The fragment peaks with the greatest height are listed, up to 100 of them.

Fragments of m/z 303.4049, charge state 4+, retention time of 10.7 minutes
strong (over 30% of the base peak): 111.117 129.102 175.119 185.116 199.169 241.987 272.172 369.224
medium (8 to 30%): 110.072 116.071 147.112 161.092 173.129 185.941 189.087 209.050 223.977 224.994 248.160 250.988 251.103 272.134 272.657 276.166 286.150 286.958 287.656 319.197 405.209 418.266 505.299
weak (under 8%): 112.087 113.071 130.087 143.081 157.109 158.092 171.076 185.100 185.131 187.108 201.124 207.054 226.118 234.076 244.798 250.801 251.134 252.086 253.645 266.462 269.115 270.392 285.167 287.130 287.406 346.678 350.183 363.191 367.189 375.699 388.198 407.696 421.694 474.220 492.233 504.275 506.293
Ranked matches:
  DKKM[Oxidation]DAHPPR (confidence 95%)
Theoretical neutral mass: 1209.5924 Da | Share of listed intensity explained: 24% | Cleavages seen: 5 of 9 | Residues the ladder does not order: D1-M4, D5-A6
Ions assigned:
110.072 imm. H
112.087 imm. R-NH3
157.109 y1-H2O+
158.092 y1-NH3+
175.119 y1+
185.116 y3++
226.118 b2-H2O+
253.645 y4++
272.172 y2+
287.406 parent-CH4SO++++
346.678 y6++
369.224 y3+
421.694 b7++

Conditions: The sample was taken from Mus musculus. Serum-free conditioned medium (24 h) concentrated with 3-kDa filter; 10 µg SDS-PAGE, <40 kDa region cut into ten bands, in-gel trypsin digestion; nanoLC-MS/MS on Q Exactive, data-dependent top-15. Protein cleavage by trypsin. The instrument used was Q Exactive.